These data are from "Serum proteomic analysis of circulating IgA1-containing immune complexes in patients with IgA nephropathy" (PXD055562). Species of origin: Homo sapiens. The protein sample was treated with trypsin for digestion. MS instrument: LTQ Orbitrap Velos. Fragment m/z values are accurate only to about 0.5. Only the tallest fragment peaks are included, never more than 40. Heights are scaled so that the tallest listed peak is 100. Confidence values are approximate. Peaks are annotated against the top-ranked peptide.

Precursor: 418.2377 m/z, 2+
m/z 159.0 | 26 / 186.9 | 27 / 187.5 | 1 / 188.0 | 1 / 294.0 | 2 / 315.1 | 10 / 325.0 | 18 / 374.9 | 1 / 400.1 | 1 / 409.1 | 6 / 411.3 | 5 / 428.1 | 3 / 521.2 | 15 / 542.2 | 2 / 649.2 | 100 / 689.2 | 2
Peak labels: y(2)+ +FK 294.0, y(4)+ +IN 521.2, y(5)+ +Q 649.2, y(5)++ 325.0, b(2)+ +SV 186.9, b(3)+ +Q 315.1, b(4)+ +I 428.1, b(5)+ +N 542.2, b(6)+ +F 689.2, b(4)-NH3+ 411.3, a(2)+ 159.0, precursor-H2O++ 409.1
Candidates, best first:
1) SVQINFK | firm, 99%
Modified residues: none
Error: +1.1 ppm
Intensity explained: 98%
Backbone bonds with an ion: 5 of 6
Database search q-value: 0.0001
Organism: Homo sapiens
Measured neutral mass: 834.461 Da